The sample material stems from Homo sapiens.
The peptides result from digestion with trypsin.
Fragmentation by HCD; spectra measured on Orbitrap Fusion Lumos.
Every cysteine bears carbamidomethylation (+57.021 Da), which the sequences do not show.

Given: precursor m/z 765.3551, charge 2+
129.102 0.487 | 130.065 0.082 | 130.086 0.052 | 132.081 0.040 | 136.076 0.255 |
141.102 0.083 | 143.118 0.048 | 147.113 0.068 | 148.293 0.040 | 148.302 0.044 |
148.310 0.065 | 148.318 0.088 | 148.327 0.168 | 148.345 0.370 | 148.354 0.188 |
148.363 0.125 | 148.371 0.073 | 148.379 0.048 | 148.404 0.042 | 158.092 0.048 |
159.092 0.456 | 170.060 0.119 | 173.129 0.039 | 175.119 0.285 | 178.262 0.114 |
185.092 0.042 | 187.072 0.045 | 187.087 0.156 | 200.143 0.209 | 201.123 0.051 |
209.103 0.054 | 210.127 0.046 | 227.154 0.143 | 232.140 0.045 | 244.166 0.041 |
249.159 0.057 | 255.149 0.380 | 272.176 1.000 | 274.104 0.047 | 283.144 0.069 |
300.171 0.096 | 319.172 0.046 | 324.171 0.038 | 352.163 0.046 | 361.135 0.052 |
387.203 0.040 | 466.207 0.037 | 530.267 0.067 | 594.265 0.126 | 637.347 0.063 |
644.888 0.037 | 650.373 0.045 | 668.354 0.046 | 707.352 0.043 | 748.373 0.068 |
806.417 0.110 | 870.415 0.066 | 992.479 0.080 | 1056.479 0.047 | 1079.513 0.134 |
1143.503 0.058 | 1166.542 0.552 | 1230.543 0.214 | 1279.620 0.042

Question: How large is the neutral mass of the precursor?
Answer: 1528.696 Da, calculated as (m/z − 1.00728) × 2.

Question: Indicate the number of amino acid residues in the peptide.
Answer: A total of 13 residues.

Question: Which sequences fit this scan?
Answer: WISSGEYIQM(ox)SGR (confidence 99%)

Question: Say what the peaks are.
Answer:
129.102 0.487 unknown | 130.065 0.082 unknown | 130.086 0.052 unknown | 132.081 0.040 unknown | 136.076 0.255 Imm-Y |
141.102 0.083 unknown | 143.118 0.048 unknown | 147.113 0.068 unknown | 148.293 0.040 unknown | 148.302 0.044 unknown |
148.310 0.065 unknown | 148.318 0.088 unknown | 148.327 0.168 unknown | 148.345 0.370 unknown | 148.354 0.188 unknown |
148.363 0.125 unknown | 148.371 0.073 unknown | 148.379 0.048 unknown | 148.404 0.042 unknown | 158.092 0.048 y(1)-NH3 |
159.092 0.456 Imm-W | 170.060 0.119 unknown | 173.129 0.039 unknown | 175.119 0.285 y(1) | 178.262 0.114 unknown |
185.092 0.042 unknown | 187.072 0.045 unknown | 187.087 0.156 unknown | 200.143 0.209 unknown | 201.123 0.051 unknown |
209.103 0.054 unknown | 210.127 0.046 unknown | 227.154 0.143 unknown | 232.140 0.045 y(2) | 244.166 0.041 unknown |
249.159 0.057 unknown | 255.149 0.380 unknown | 272.176 1.000 a(2) | 274.104 0.047 internal SGE | 283.144 0.069 unknown |
300.171 0.096 b(2) | 319.172 0.046 y(3) | 324.171 0.038 unknown | 352.163 0.046 unknown | 361.135 0.052 internal SSGE |
387.203 0.040 b(3) | 466.207 0.037 y(4) | 530.267 0.067 y(5)-CH4SO | 594.265 0.126 y(5) | 637.347 0.063 unknown |
644.888 0.037 unknown | 650.373 0.045 unknown | 668.354 0.046 unknown | 707.352 0.043 y(6) | 748.373 0.068 unknown |
806.417 0.110 y(7)-CH4SO | 870.415 0.066 y(7) | 992.479 0.080 y(9)-CH4SO | 1056.479 0.047 y(9) | 1079.513 0.134 y(10)-CH4SO |
1143.503 0.058 y(10) | 1166.542 0.552 y(11)-CH4SO | 1230.543 0.214 y(11) | 1279.620 0.042 y(12)-CH4SO